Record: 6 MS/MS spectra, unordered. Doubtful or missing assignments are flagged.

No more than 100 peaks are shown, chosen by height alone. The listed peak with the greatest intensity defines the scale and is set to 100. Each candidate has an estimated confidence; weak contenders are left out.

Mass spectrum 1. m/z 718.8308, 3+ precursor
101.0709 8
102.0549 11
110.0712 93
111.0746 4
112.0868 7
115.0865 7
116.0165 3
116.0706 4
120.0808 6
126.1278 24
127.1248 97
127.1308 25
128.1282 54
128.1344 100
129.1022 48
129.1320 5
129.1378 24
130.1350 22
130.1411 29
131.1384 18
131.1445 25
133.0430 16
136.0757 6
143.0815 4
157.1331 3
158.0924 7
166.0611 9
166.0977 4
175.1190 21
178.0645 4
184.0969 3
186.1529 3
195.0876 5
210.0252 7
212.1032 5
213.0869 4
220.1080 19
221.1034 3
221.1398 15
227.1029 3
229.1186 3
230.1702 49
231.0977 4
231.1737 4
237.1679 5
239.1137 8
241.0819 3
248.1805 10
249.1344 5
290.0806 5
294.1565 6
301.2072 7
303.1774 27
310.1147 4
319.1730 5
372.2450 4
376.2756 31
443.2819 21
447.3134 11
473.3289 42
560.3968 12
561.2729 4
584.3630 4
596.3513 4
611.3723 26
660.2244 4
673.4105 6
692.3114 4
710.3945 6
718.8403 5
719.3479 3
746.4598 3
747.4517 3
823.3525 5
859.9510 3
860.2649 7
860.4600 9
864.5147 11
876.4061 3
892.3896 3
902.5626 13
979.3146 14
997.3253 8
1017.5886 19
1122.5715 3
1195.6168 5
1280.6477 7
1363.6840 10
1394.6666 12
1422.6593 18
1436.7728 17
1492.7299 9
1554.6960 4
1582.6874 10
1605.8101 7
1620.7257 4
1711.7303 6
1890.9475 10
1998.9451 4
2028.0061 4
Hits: unassigned

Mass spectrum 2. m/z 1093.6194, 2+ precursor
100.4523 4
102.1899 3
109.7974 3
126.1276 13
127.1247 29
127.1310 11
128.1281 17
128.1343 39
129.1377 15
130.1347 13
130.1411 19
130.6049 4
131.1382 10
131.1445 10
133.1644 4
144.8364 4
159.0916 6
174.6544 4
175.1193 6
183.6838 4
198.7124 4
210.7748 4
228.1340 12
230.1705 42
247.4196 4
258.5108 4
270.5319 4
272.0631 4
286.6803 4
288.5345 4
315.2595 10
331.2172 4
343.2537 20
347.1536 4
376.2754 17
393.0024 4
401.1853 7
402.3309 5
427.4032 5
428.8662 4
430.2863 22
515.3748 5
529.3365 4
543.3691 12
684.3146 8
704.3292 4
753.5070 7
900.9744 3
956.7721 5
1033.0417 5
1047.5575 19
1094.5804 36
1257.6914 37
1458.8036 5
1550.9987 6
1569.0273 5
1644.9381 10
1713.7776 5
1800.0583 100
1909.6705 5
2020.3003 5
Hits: unidentified

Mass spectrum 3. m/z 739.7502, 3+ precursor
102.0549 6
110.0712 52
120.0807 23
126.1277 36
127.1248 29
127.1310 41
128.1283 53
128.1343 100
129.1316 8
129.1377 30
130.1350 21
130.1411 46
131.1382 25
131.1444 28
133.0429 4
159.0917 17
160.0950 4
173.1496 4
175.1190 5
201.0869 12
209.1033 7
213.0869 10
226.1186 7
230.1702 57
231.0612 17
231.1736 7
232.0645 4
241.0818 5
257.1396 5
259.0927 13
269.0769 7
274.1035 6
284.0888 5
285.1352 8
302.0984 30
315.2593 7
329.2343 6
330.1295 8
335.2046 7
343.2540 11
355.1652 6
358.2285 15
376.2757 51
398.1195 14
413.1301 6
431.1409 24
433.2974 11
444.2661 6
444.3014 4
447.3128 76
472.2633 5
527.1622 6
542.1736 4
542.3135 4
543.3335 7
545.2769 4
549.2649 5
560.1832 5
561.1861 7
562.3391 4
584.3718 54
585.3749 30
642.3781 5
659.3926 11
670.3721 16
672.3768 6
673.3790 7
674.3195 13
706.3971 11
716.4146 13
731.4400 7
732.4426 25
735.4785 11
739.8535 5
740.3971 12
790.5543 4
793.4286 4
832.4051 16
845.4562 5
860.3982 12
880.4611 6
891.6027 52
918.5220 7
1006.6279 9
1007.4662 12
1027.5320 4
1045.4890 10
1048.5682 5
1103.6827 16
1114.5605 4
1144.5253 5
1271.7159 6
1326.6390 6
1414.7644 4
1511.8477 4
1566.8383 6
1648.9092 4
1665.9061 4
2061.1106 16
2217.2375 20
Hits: unidentified

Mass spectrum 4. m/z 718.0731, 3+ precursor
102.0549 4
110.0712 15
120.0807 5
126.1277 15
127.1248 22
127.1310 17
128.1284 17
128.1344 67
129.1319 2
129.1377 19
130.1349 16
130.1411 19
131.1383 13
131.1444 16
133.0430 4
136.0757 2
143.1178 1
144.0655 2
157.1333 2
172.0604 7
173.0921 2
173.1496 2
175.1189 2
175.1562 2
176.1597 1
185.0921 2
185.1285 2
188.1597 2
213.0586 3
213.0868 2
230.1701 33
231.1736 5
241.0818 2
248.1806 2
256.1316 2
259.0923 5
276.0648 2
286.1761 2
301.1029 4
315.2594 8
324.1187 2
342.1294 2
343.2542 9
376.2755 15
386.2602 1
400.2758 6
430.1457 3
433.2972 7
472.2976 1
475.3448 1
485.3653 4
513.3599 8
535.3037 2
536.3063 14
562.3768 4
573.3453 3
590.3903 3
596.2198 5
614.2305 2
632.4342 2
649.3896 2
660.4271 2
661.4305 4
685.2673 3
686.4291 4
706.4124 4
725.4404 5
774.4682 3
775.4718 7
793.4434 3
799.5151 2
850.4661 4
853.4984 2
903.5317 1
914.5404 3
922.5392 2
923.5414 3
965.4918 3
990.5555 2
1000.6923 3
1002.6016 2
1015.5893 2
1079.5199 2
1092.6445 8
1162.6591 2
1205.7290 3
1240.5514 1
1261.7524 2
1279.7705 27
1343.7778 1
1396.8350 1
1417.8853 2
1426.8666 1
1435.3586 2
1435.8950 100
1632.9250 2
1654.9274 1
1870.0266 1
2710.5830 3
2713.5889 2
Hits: unknown

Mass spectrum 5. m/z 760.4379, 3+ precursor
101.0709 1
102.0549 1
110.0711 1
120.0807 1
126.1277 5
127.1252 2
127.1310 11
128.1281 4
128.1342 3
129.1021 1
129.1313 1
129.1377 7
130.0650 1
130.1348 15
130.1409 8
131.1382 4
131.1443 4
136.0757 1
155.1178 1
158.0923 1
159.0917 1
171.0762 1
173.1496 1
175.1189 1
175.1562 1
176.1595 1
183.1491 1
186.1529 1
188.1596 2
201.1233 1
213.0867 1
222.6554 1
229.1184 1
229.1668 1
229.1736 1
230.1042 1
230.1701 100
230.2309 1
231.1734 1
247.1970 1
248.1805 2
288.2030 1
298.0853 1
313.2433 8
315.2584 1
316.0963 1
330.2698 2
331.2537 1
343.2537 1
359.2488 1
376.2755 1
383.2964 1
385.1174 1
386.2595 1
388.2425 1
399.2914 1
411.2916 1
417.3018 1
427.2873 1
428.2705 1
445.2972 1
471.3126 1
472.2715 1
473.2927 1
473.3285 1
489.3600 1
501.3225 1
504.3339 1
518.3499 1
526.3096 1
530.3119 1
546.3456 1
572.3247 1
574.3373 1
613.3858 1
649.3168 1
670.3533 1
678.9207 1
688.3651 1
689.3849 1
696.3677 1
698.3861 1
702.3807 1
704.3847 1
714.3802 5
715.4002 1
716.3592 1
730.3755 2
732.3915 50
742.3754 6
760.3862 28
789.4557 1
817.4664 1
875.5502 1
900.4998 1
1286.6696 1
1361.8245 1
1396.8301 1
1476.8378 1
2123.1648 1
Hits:
- (+229.16)-NLDGTLGYLLDK(+229.16)ETLR, about even
Ions assigned: 230.17 -> cleaved tag, 130.13 -> reporter ion, 127.13 -> reporter ion, 130.14 -> reporter ion, 129.14 -> reporter ion, 126.13 -> reporter ion, 128.13 -> reporter ion, 131.14 -> reporter ion, 131.14 -> reporter ion, 128.13 -> reporter ion, 127.13 -> reporter ion, 175.12 -> y1, 136.08 -> Imm-Y, 288.20 -> y2, 875.55 -> y5, 129.13 -> reporter ion, 572.32 -> b3, 102.05 -> Imm-E, 231.17 -> cleaved tag iso1, 158.09 -> y1-NH3, 1361.82 -> y9-H2O, 900.50 -> b7, 817.47 -> y12-NH3^2

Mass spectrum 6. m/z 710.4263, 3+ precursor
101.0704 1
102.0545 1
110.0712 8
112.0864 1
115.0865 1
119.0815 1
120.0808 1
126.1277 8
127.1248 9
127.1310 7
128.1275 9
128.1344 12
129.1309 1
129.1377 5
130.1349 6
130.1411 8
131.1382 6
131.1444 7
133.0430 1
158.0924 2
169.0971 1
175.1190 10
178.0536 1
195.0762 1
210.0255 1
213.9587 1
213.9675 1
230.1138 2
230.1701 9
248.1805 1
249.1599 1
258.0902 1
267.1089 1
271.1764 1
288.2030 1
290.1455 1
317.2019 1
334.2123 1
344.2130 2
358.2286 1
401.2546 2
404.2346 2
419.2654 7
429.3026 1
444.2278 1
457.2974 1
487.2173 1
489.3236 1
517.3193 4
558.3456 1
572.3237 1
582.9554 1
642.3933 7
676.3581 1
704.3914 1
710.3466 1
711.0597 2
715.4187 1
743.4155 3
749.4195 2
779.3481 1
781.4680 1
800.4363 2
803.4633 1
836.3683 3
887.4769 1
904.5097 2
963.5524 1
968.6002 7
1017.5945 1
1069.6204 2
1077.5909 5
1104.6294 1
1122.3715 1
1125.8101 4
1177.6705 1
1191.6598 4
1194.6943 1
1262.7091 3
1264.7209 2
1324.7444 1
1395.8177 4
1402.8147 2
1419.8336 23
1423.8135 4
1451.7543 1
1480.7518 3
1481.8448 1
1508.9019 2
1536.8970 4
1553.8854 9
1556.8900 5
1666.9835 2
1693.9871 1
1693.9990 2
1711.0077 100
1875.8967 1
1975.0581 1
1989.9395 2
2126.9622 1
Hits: unassigned

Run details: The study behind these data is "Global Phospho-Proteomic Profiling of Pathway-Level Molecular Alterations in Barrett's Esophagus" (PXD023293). Species: Homo sapiens. The digestion used trypsin. Mass spectrometer used: Q Exactive HF-X. Processing: isotope clusters collapsed and converted to charge 1; other peaks left as measured.